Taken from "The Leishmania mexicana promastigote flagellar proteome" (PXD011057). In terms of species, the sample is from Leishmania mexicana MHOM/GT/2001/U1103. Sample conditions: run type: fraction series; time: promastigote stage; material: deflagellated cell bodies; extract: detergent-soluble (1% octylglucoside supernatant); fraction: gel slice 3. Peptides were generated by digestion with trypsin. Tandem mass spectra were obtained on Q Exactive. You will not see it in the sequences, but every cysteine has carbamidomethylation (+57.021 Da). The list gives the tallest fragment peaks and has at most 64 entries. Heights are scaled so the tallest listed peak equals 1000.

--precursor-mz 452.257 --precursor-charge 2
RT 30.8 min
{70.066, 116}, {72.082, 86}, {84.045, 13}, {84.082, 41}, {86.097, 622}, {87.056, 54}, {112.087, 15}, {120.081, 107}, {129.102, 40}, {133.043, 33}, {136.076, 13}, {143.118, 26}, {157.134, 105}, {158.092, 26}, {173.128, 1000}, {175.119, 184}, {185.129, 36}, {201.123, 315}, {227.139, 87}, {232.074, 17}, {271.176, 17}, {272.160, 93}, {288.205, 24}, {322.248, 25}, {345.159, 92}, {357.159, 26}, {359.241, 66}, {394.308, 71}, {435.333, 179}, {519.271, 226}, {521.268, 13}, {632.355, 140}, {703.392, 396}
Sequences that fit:
- SLALCALR: 99%
Formula: C38H70N12O11S
Monoisotopic mass: 902.5008 Da
Share of listed intensity explained: 79%
Backbone bonds with an ion: 6 of 7
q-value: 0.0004
Source protein: arginine--tRNA ligase (LMXM_27_1310, E9AZ37)
Protein's organism: Leishmania mexicana
Ion assignments: 86.097 (imm. L/I), 112.087 (imm. R-NH3), 133.043 (imm. C(cam)), 157.134 (int. LA-CO), 158.092 (y1-NH3), 173.128 (a2), 175.119 (y1), 185.129 (int. LA), 201.123 (b2), 232.074 (int. CA), 271.176 (y2-NH3), 272.160 (b3), 288.205 (y2), 345.159 (int. ALC), 359.241 (y3), 519.271 (y4), 632.355 (y5), 703.392 (y6)